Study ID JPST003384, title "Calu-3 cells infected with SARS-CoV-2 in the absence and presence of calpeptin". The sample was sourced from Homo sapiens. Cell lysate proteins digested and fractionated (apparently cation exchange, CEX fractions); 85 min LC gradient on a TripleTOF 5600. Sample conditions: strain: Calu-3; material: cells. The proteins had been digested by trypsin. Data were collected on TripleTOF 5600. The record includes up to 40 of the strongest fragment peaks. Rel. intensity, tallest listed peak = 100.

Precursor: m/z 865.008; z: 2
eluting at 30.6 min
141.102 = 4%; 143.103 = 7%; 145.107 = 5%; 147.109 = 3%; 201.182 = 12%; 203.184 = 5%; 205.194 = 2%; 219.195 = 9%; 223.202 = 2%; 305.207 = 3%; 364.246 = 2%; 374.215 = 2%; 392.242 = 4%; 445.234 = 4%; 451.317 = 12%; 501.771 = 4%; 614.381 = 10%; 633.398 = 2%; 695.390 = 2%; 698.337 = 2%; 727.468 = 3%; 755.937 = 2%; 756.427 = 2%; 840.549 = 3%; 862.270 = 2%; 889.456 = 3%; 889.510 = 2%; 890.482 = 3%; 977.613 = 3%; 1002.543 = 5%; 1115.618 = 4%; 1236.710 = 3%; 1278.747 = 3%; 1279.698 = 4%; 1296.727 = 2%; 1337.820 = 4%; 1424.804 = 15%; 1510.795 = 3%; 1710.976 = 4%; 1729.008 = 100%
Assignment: [+304.2054]-STTTGHLIYK[+304.2054] [0.99]
Intensity explained: 61%
Measured neutral mass: 1728.001 Da
Order not shown by the fragments: none
What each peak is: 1729.008 -> prec; 451.317 -> y1; 614.381 -> y2; 1002.543 -> b7; 392.242 -> b1; 445.234 -> b6^2+; 501.771 -> b7^2+; 1115.618 -> b8; 840.549 -> y4; 727.468 -> y3; 889.456 -> b6; 977.613 -> y5; 1236.710 -> y8; 695.390 -> b4; 364.246 -> a1